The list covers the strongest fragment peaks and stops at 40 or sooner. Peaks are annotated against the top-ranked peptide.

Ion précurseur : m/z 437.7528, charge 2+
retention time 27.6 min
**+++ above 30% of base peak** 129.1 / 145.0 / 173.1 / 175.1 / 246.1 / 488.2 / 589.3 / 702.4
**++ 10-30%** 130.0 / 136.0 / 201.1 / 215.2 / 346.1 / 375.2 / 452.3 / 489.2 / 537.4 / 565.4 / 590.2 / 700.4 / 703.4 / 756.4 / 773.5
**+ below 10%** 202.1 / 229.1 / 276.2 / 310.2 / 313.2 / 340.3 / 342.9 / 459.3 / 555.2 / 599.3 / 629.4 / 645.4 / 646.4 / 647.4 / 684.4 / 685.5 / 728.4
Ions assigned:
mz,ion
145.0,a2+
173.1,b2+
175.1,y1+
229.1,y2-NH3+
246.1,y2+
375.2,y3+
488.2,y4+
489.2,y4+ M+1
589.3,y5+
590.2,y5+ M+1
629.4,b6+
684.4,y6-H2O+
700.4,b7+
702.4,y6+
703.4,y6+ M+1
756.4,y7-NH3+
773.5,y7+
Shortlist:
1) TALTIEAR - 99%
Modified residues: none
Formula: C37H67N11O13
Theoretical neutral mass: 873.4920 Da
Error: -1.1 ppm
Explained intensity: 66%
Bonds covered: 7 of 7
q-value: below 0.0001
Residues whose order the peaks leave open: none

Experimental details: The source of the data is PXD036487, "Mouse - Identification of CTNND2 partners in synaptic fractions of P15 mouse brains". The sample comes from Mus musculus. The study seeks binding partners of the synaptic protein CTNND2 (delta-catenin) in developing synapses. Synaptic membrane fractions from postnatal day 15 mouse brains were immunoprecipitated with an anti-CTNND2 antibody or control rabbit IgG, and the bound proteins were identified by LC-MS/MS. Brain subcellular fractionation gave CHAPS-solubilised synaptic membranes; co-IP used anti-CTNND2 or IgG cross-linked to protein G magnetic beads; on-bead trypsin/LysC digestion; C18 StageTip desalting; LC-MS/MS on an Orbitrap Fusion. Conditions of this sample: strain: Swiss; material: brain synaptic membrane fraction; time: postnatal day 15. Digestion of the proteins employed trypsin. Instrument: Orbitrap Fusion; fragmentation: HCD. The fragment scans are low resolution (about ±0.5 m/z).